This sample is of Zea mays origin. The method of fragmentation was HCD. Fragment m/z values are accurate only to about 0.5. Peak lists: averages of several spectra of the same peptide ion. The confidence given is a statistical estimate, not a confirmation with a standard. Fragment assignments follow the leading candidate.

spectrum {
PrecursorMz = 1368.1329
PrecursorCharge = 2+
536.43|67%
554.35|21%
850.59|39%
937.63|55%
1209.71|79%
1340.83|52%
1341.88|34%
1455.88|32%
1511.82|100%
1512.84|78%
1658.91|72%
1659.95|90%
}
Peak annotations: 536.43 (y4), 850.59 (y8), 937.63 (y9 +S), 1209.71 (y12 +GNT), 1340.83 (y13 +M), 1455.88 (y14 +N(+0.98)), 1512.84 (y15 +G), 1659.95 (y16 +F), 1341.88 (y13 M+1)
Top candidate: GTAVNVQC(+57.02)M(+15.99)VFGN(+0.98)MGNTSGTGVLFTR
How sure: weak
Other contenders: GTAVN(+0.98)VQC(+57.02)M(+15.99)VFGNMGNTSGTGVLFTR, very weak; GTAVNVQ(+0.98)C(+57.02)M(+15.99)VFGNMGNTSGTGVLFTR, very weak
These differ only in where the modification sits.